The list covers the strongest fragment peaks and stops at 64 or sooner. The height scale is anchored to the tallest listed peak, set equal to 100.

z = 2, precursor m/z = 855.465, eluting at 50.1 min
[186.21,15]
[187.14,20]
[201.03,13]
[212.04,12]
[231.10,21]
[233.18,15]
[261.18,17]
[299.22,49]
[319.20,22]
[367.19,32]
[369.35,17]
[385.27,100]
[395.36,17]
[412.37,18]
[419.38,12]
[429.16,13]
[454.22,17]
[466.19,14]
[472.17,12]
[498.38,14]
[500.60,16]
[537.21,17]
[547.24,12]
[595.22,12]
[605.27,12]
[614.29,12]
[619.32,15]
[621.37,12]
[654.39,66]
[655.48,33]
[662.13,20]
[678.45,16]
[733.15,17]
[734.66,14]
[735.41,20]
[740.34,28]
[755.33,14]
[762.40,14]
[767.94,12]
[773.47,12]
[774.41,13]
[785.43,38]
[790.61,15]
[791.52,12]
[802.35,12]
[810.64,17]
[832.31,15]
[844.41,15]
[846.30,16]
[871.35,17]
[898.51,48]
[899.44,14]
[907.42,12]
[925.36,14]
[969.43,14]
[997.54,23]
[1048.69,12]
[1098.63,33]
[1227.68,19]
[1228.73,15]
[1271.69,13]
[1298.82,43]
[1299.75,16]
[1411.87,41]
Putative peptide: QGIIAETVLMPGDPLR - very strong
Formula: C75H128N20O23S | Calculated monoisotopic mass: 1708.9182 Da | Matched intensity: 48% | Bonds covered: 10 of 15 | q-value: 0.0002 | From protein: Purine nucleoside phosphorylase DeoD-type (deoD, B8I1N4) | Position in protein: 12-27 | Organism: Ruminiclostridium cellulolyticum | Neutral mass: 1708.915 Da | Order not fixed by the main ion series: Q1-G2, P11-D13, P14-R16
Marked peaks:
m/z 186.21: b(2)+
m/z 299.22: b(3)+
m/z 367.19: y(3)-H2O+
m/z 385.27: y(3)+
m/z 395.36: b(4)-NH3+
m/z 412.37: b(4)+
m/z 614.29: y(11)++
m/z 654.39: y(6)+
m/z 655.48: y(6)+ 13C
m/z 785.43: y(7)+
m/z 898.51: y(8)+
m/z 899.44: y(8)+ 13C
m/z 997.54: y(9)+
m/z 1098.63: y(10)+
m/z 1227.68: y(11)+
m/z 1228.73: y(11)+ 13C
m/z 1298.82: y(12)+
m/z 1299.75: y(12)+ 13C
m/z 1411.87: y(13)+

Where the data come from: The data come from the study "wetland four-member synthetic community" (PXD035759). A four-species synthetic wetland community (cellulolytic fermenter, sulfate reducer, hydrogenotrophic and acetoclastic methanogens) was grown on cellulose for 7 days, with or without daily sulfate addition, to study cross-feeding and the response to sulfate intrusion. Proteins were proteolysed with trypsin. Fragmentation: HCD; instrument: LTQ Orbitrap Elite. Fragment tolerance: 0.5 m/z.